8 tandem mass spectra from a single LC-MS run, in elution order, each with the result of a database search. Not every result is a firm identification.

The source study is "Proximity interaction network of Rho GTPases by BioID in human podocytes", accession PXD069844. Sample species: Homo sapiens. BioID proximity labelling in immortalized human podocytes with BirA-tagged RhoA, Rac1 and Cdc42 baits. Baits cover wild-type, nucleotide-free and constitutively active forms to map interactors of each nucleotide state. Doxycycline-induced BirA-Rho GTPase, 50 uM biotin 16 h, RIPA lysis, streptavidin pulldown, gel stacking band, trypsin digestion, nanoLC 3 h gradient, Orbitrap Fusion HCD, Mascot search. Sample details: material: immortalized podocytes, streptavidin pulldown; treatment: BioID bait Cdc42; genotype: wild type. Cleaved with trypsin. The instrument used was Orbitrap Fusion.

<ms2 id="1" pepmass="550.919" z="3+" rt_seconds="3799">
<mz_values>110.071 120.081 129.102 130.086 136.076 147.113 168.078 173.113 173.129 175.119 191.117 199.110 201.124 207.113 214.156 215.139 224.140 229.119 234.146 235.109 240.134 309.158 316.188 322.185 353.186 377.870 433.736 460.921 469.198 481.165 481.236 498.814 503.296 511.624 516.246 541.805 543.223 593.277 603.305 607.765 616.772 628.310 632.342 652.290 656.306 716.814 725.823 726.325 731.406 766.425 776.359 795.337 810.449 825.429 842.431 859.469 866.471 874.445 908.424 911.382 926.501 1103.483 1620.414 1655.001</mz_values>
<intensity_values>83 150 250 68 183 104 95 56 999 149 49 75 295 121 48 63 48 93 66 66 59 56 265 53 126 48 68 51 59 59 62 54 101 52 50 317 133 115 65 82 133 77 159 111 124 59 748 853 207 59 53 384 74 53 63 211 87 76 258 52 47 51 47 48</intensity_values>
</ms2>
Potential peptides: no reliable match

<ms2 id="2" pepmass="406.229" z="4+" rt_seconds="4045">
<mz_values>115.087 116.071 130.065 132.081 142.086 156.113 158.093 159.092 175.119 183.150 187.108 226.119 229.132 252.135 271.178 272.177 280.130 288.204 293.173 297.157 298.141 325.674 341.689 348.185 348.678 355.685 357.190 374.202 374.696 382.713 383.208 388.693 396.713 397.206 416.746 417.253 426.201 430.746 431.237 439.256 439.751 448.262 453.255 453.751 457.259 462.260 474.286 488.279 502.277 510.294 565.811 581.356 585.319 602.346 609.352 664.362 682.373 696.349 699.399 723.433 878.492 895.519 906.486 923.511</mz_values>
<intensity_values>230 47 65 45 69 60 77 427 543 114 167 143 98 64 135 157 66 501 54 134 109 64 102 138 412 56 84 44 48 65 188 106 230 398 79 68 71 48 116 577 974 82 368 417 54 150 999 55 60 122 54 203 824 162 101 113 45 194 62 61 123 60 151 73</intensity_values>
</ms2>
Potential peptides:
  QK[Carboxymethyl]QNRPIPQWIR: favoured
Marked peaks: {"y1-NH3": 158.093, "imm. W": 159.092, "y1": 175.119, "int(PQ)": 226.119, "y3-NH3²⁺": 229.132, "y2-NH3": 271.178, "y2": 288.204, "b2-H2O": 297.157, "b2-NH3": 298.141, "y5-NH3²⁺": 341.689, "b5-H2O²⁺": 348.185, "b5-NH3²⁺": 348.678, "b5²⁺": 357.190, "b6-H2O²⁺": 396.713, "b6-NH3²⁺": 397.206, "b3-NH3": 426.201, "b7-H2O²⁺": 453.255, "y3-NH3": 457.259, "b7²⁺": 462.260, "y3": 474.286, "b8-NH3²⁺": 502.277, "b9-H2O²⁺": 565.811, "y4-NH3": 585.319, "y4": 602.346, "y5-NH3": 682.373, "b5-NH3": 696.349, "y5": 699.399, "a7": 895.519, "b7-NH3": 906.486, "b7": 923.511}

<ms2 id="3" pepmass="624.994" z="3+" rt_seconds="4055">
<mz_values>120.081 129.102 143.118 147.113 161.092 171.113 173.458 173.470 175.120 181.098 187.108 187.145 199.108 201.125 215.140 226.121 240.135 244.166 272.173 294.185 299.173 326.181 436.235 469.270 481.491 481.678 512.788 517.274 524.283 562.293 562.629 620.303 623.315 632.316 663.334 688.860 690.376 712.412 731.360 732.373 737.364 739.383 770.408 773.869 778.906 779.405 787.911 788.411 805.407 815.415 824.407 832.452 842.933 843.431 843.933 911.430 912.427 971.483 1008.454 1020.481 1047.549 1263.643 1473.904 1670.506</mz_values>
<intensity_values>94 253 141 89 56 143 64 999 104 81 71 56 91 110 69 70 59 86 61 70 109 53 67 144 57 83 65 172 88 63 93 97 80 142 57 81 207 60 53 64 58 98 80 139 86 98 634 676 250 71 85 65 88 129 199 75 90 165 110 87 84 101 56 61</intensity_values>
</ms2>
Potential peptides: no reliable match

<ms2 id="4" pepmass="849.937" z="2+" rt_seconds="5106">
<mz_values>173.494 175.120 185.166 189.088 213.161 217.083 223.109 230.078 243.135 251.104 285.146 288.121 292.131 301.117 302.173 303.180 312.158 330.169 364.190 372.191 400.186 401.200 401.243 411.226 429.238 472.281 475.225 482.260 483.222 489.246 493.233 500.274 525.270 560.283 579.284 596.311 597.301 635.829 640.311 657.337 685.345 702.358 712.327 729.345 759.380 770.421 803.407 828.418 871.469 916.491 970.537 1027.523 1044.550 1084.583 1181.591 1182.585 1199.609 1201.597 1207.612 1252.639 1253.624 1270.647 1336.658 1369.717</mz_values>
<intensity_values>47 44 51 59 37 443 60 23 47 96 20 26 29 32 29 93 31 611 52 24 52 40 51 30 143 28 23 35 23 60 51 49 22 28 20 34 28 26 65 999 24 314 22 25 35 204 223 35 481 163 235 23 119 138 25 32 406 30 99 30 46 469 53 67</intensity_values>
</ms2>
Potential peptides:
  SELVAN[Deamidated]NVTLPAGEQR: probable
Marked peaks: {"y1": 175.120, "int(LV-CO)": 185.166, "a2": 189.088, "int(LV)": 213.161, "b2": 217.083, "int(N[Deamidated]N)": 230.078, "int(EL)": 243.135, "int(AN[Deamidated]N)": 301.117, "a3": 302.173, "y2": 303.180, "b3-H2O": 312.158, "b3": 330.169, "int(VAN[Deamidated]N)": 400.186, "a4": 401.243, "b4-H2O": 411.226, "b4": 429.238, "a5": 472.281, "b5-H2O": 482.260, "int(PAGEQ)": 483.222, "y4": 489.246, "b5": 500.274, "y5": 560.283, "y12²⁺": 635.829, "y6-NH3": 640.311, "y6": 657.337, "b7-NH3": 712.327, "b7": 729.345, "y7": 770.421, "b8": 828.418, "y8": 871.469, "y9": 970.537, "y10": 1084.583, "y11-H2O": 1181.591, "y11-NH3": 1182.585, "y11": 1199.609, "y12-H2O": 1252.639, "y12-NH3": 1253.624, "y12": 1270.647, "y13": 1369.717}

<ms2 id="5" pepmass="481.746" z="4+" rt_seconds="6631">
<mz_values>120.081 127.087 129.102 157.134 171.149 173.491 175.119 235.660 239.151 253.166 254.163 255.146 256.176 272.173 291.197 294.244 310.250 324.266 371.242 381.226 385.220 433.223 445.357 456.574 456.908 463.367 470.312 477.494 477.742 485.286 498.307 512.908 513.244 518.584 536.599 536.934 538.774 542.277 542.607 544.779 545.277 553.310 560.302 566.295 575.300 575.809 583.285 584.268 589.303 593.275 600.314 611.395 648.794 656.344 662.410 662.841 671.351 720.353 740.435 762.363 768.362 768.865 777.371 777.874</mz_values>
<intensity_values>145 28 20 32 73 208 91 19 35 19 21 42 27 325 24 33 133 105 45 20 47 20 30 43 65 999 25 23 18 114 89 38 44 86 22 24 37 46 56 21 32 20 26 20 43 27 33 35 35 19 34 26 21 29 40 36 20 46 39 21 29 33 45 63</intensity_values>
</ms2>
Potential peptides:
  VRELLEQISAFDNVPR with a calcium ion in place of two protons (+37.947 Da) (unlocalised): probable
Marked peaks: {"b2-NH3²⁺": 120.081, "y1": 175.119, "b2-NH3": 239.151, "y2-H2O": 254.163, "y2-NH3": 255.146, "b2": 256.176, "y2": 272.173, "y3": 371.242, "b3": 385.220, "a4": 470.312, "precursor-NH3⁴⁺": 477.494, "precursor-NH3⁴⁺ 13C": 477.742, "y4": 485.286, "b4": 498.307, "b9-H2O²⁺": 544.779, "b9-NH3²⁺": 545.277, "y5-NH3": 583.285, "b10²⁺": 589.303, "y5": 600.314, "b5": 611.395, "y11-NH3²⁺": 648.794, "b11²⁺": 662.841, "b12²⁺": 720.353, "b13-H2O²⁺": 768.362, "b13-NH3²⁺": 768.865, "b13²⁺": 777.371, "b13²⁺ 13C": 777.874}

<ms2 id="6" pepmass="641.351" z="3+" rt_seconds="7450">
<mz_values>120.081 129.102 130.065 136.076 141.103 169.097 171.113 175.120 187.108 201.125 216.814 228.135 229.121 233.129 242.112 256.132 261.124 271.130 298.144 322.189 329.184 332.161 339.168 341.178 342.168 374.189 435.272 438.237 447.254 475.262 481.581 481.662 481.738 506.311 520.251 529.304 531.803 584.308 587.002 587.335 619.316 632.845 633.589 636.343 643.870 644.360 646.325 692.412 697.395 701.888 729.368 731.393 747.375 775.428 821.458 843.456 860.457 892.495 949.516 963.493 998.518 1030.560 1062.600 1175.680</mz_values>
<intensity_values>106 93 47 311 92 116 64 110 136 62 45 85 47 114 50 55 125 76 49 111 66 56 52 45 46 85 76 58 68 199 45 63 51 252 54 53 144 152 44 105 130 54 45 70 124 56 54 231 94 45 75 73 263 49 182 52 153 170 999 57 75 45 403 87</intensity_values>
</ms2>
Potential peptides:
  YPASTVQILGAEK[Carboxymethyl]ALFR: favoured
Marked peaks: {"imm. F": 120.081, "imm. Y": 136.076, "int(PA-CO)": 141.103, "int(PA)": 169.097, "int(LG)": 171.113, "y1": 175.120, "int(TV)": 201.125, "int(VQ)": 228.135, "a2": 233.129, "int(PAS)": 256.132, "b2": 261.124, "y2": 322.189, "int(TVQ)": 329.184, "b3": 332.161, "y3": 435.272, "y7-NH3²⁺": 438.237, "y8²⁺": 475.262, "y4": 506.311, "y9²⁺": 531.803, "int(PASTVQ)": 584.308, "y16³⁺": 587.002, "b6": 619.316, "y11-NH3²⁺": 643.870, "y5": 692.412, "b7-H2O": 729.368, "b7": 747.375, "y6": 821.458, "b8": 860.457, "y7": 892.495, "y8": 949.516, "b10": 1030.560, "y9": 1062.600, "y10": 1175.680}

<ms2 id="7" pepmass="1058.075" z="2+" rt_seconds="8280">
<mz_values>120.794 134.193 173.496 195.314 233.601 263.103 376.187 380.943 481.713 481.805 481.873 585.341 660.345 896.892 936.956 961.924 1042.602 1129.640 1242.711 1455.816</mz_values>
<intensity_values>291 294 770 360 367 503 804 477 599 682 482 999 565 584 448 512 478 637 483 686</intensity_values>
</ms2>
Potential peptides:
  DFLAGGVAAAISK[Carboxymethyl]TAVAPIER: outside chance
Marked peaks: {"b2": 263.103, "b3": 376.187, "y5": 585.341, "b7": 660.345, "y9": 1042.602, "y10": 1129.640, "y11": 1242.711, "y14": 1455.816}

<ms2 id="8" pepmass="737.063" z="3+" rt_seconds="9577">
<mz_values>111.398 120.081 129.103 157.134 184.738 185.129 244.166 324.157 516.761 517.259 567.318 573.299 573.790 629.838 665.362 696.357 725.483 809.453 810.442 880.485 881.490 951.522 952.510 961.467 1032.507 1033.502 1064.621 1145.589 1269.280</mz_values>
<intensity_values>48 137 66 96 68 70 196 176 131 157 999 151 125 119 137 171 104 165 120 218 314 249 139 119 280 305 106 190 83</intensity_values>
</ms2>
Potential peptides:
  GLK[Carboxymethyl]NVFDEAILAALEPPEPK: outside chance
Marked peaks: {"imm. F": 120.081, "y1-H2O": 129.103, "int(AI-CO)": 157.134, "int(AI)": 185.129, "y2": 244.166, "int(EPP)": 324.157, "b9²⁺": 516.761, "b9²⁺ 13C": 517.259, "y5": 567.318, "b10²⁺": 573.299, "b11²⁺": 629.838, "b12²⁺": 665.362, "y6": 696.357, "y7": 809.453, "y8": 880.485, "y9": 951.522, "b8": 961.467, "b9": 1032.507, "b9 13C": 1033.502, "y10": 1064.621, "b10": 1145.589}